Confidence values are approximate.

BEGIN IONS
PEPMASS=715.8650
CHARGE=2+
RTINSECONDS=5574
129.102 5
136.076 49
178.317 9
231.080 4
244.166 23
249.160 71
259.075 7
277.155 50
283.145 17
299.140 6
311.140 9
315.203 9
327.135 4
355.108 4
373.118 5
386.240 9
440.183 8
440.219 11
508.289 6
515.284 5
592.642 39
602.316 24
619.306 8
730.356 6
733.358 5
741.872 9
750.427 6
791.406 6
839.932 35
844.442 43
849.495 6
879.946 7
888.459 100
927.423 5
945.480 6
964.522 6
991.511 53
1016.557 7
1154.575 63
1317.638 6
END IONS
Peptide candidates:
#1 LYYFEISEAAPK	99%
Calculated monoisotopic mass: 1429.7129 Da | Error: +1.8 ppm | Matched intensity: 62% | Backbone bonds with an ion: 9 of 11 | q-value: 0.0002 | Protein match: Protocadherin Fat 4 (FAT4, Q6V0I7) | Protein positions: 3302-3313 | Taxon: Homo sapiens | Order not shown by the fragments: E5-I6, P11-K12
Assigned peaks:
244.166 y2
315.203 y3
386.240 y4
515.284 y5
602.316 y6
844.442 y8
991.511 y9
1154.575 y10
1317.638 y11
277.155 b2
440.219 b3
129.102 y1-H2O
249.160 a2
283.145 int YF-CO
299.140 int YY-CO
311.140 int YF
327.135 int YY
440.183 int YFE
136.076 imm Y

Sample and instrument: Sample from Homo sapiens. Digest: trypsin. The fragmentation method was HCD.